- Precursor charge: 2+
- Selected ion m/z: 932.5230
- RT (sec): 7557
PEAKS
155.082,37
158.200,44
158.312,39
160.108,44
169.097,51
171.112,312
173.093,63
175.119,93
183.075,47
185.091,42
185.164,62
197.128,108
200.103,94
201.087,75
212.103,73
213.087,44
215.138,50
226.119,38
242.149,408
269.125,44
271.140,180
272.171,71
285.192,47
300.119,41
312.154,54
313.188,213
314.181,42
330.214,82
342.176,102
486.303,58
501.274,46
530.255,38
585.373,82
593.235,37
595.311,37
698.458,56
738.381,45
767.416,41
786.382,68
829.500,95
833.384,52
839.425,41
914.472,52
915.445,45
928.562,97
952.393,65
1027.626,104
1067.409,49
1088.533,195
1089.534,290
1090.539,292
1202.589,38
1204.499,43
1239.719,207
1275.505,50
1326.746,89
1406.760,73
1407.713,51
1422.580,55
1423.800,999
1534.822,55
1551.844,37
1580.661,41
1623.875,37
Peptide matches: {"AVAAQPSPDVVMLVTLPR": 0.99}
PTMs: none | Calculated mass: 1863.0288 Da | Precursor error: +1.4 ppm | Matched intensity: 61% | Bond coverage: 14 of 17 | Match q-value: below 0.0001 | Source protein: DNA polymerase III subunit delta (holA, Q1LJ32) | Position in protein: 102-119 | Protein's organism: Cupriavidus metallidurans | Residues the ladder does not order: A1-V2, P8-D9, T15-L16
Peak assignments:
y13 1423.800
b3 242.149
b2 171.112
b4 313.188
y11 1239.719
AAQ internal 271.140
TL-H2O internal 197.128
y9 1027.626
y8 928.562
y7 829.500
AQ internal 200.103
y1 175.119
y12 1326.746
y5 585.373
y13-NH3 1406.760
y2 272.171
y4 486.303
y6 698.458
y14-NH3 1534.822
PDV internal 312.154
TL internal 215.138
a4 285.192
PD internal 213.087
PS internal 185.091
SPD internal 300.119
y14-H2O++ 767.416
QP internal 226.119
y14 1551.844
PSPDVV internal 595.311
Likely co-fragmented peptide: EAGLYASHEMMEALDPNYQSAFAHDMLDEC(+57.02)ER, charge 4, m/z 933.39; its peaks: b2 201.087, y4 593.235, y7 952.393, y8 1067.409, y10 1275.505, y11 1422.580

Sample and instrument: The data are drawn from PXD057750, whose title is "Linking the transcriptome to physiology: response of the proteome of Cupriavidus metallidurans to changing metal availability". The origin of the sample is Cupriavidus metallidurans CH34. Conditions of this sample: medium: Tris-buffered mineral salt medium with sodium gluconate. The enzyme used for digestion was trypsin. The spectra come from Orbitrap Exploris 480, and fragmentation was by HCD.